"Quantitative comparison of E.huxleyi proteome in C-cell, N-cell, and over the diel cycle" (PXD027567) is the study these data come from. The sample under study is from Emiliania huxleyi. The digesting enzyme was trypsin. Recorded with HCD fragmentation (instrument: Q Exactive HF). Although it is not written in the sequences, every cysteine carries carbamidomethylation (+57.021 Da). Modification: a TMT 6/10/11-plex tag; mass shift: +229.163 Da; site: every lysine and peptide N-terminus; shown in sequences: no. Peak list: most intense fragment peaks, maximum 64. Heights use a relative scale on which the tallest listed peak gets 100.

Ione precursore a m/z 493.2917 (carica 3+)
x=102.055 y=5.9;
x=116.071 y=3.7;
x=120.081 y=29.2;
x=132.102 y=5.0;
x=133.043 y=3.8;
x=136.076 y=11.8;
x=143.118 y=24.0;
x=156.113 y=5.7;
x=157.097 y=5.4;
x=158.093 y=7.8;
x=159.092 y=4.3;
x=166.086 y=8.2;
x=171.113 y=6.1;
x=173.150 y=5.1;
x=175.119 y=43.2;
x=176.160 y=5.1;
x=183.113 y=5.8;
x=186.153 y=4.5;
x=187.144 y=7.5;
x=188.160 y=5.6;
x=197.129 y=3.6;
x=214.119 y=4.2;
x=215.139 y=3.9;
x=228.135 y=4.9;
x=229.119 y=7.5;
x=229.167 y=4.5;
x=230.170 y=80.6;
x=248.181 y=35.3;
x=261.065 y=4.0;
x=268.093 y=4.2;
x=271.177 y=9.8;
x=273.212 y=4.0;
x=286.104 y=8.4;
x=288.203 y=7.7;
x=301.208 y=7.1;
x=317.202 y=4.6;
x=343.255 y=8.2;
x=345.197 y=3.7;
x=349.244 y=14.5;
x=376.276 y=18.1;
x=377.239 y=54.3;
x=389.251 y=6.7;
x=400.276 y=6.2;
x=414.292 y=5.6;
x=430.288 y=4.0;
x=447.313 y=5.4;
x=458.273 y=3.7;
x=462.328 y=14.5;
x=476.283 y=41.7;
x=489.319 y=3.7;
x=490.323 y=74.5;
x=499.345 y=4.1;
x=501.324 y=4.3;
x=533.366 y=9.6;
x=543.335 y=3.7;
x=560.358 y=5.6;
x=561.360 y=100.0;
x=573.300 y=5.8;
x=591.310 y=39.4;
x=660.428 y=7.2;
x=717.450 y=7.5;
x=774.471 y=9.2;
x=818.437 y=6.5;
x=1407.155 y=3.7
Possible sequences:
  FLAVGGLDSTIR (firm, 99%)
Theoretical neutral mass: 1476.8503 Da
Error: +2.0 ppm
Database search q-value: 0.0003
Order not shown by the fragments: none
Peak annotations: {"175.119": "y1 +R", "288.203": "y2 +I", "389.251": "y3 +T", "476.283": "y4 +S", "591.310": "y5 +D", "818.437": "y8 +GGL", "377.239": "b1 +F", "490.323": "b2 +L", "561.360": "b3 +A", "660.428": "b4 +V", "717.450": "b5 +G", "774.471": "b6 +G", "158.093": "y1-NH3", "271.177": "y2-NH3", "458.273": "y4-H2O", "573.300": "y5-H2O", "349.244": "a1", "462.328": "a2", "533.366": "a3", "143.118": "internal AV-CO", "157.097": "internal VG", "171.113": "internal AV", "187.144": "internal TI-CO", "197.129": "internal TI-H2O", "214.119": "internal VGG", "215.139": "internal TI", "228.135": "internal AVG", "229.119": "internal LD", "120.081": "imm F", "230.170": "whole tag"}